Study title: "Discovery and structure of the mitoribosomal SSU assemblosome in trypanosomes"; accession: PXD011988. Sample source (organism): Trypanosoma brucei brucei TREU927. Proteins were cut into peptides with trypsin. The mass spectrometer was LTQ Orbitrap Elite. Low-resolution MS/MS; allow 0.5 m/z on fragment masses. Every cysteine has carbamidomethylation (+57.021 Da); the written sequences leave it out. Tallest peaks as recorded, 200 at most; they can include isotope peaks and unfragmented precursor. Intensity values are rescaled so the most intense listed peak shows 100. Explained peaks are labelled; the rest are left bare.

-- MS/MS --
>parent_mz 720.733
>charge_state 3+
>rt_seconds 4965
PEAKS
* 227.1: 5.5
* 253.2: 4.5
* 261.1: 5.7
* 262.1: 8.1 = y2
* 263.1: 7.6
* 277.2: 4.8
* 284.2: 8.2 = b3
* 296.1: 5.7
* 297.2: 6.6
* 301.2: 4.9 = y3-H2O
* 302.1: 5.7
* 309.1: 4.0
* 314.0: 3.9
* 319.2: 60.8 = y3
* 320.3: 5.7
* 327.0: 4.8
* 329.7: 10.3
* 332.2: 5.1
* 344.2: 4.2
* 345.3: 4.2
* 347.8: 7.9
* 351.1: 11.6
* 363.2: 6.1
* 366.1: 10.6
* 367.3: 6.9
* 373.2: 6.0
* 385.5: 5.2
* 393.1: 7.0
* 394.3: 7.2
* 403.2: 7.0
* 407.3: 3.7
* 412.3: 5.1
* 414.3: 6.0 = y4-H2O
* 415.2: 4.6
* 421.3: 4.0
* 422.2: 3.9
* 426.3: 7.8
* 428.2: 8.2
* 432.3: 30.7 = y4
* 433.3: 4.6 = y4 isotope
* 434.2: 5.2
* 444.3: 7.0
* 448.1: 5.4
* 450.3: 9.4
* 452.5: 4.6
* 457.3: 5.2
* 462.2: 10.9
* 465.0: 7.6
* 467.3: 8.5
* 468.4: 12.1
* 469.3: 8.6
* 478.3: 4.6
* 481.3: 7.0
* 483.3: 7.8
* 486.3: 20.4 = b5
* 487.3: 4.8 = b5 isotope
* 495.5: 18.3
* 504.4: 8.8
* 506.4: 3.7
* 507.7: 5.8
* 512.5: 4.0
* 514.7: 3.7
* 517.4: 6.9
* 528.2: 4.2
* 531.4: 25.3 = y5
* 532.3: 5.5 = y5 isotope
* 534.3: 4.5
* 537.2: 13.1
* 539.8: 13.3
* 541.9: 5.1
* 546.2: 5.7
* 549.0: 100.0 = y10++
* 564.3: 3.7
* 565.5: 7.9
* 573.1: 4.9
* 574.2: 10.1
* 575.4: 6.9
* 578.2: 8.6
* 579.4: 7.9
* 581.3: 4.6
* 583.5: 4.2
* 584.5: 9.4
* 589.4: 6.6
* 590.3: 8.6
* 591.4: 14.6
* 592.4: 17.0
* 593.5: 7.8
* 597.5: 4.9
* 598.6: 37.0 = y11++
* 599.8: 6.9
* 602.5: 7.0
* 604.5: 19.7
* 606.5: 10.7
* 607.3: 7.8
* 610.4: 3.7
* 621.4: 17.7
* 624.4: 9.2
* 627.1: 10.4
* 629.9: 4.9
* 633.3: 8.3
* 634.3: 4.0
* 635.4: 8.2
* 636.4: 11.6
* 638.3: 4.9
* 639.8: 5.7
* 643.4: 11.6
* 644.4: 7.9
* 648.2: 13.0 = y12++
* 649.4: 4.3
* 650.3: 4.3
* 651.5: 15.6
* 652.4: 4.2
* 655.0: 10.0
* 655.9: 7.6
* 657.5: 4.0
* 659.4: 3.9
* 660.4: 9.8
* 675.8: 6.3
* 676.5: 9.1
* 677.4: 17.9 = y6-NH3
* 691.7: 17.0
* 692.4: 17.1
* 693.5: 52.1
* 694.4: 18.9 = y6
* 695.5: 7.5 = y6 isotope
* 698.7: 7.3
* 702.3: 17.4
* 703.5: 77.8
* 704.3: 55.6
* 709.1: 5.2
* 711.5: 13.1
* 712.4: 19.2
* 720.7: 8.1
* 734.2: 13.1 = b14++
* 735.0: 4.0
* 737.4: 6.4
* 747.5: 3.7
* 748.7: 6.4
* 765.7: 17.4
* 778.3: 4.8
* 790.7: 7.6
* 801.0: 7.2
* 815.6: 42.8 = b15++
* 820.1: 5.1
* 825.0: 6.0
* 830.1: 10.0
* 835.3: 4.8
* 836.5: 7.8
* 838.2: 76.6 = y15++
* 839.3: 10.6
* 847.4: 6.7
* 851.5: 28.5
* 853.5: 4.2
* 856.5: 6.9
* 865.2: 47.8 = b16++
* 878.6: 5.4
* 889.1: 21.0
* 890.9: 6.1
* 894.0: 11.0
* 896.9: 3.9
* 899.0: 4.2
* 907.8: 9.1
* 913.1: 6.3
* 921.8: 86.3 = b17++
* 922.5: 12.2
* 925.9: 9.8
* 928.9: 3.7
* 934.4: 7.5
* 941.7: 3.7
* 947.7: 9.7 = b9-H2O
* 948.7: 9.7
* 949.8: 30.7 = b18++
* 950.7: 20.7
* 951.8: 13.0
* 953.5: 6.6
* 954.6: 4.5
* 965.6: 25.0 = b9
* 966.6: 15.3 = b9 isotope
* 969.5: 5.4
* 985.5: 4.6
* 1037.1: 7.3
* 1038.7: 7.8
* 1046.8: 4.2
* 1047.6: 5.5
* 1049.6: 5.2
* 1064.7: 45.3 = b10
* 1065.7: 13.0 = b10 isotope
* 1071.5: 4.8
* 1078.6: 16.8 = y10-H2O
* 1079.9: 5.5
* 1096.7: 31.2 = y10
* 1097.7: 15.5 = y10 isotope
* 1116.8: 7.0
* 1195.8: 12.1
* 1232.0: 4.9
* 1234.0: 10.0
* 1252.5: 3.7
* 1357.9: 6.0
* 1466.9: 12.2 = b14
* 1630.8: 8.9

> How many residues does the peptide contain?
Number of residues: 20.

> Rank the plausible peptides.
LGITTPPWVVPAYAYVLGSR
Confidence: 99%
Close rivals: n/a

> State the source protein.
Enoyl-CoA delta isomerase 1, mitochondrial (Tb08.30P3.50, Q57V74), residues 232 to 251.

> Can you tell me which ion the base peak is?
You are looking at y10++ at m/z 549.0, which corresponds to the last 10 residues (PAYAYVLGSR), charge 2+.